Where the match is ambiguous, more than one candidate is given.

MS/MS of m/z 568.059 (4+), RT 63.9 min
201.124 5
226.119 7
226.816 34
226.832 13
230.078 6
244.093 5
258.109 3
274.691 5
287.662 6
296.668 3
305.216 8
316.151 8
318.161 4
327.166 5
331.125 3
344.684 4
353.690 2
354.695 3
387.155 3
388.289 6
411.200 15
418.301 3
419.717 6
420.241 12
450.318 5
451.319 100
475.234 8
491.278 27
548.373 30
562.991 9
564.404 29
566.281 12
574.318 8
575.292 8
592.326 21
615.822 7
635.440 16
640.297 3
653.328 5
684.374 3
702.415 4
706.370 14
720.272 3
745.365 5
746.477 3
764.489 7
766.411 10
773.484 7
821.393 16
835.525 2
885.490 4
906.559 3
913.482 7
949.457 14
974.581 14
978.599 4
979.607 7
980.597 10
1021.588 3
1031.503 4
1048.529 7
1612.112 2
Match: [TMTpro]-DATNDQVTVDAAEAIK[TMTpro], 99%
Modified residues: a TMTpro tag on the N-terminus and a TMTpro tag on K16
Formula: C84[13C]14H163N21[15N]4O35
Calculated mass: 2268.2095 Da
Matched intensity: 53%
From protein: Isocitrate dehydrogenase [NADP] (icdA, Q6MH39)
Protein positions: 50-65
Order not fixed by the main ion series: T8-V9
Fragment matches: y_1+ (451.319); y_2+ (564.404); y_3+ (635.440); y_4+ (764.489); y_5+ (835.525); y_6+ (906.559); y_7+ (1021.588); b_1+ (420.241); b_2+ (491.278); b_3+ (592.326); b_4+ (706.370); b_5+ (821.393); b_6+ (949.457); b_7+ (1048.529); y_4-H2O+ (746.477); b_3-H2O+ (574.318); b_7-NH3+ (1031.503); int(VT) (201.124); int(ND) (230.078); int(DQ) (244.093); int(DAA) (258.109); int(TVD) (316.151); int(TND) (331.125); whole tag (305.216)

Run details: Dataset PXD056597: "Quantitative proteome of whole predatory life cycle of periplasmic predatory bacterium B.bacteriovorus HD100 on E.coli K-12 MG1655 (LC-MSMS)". The sample originates from Bdellovibrio bacteriovorus HD100. Conditions of this sample: strain: HD100 and K-12 MG1655; material: cell pellet; genotype: wild type; medium: Ca/HEPES buffer. Protease for the digest: trypsin. Acquisition was done on Orbitrap Fusion Lumos.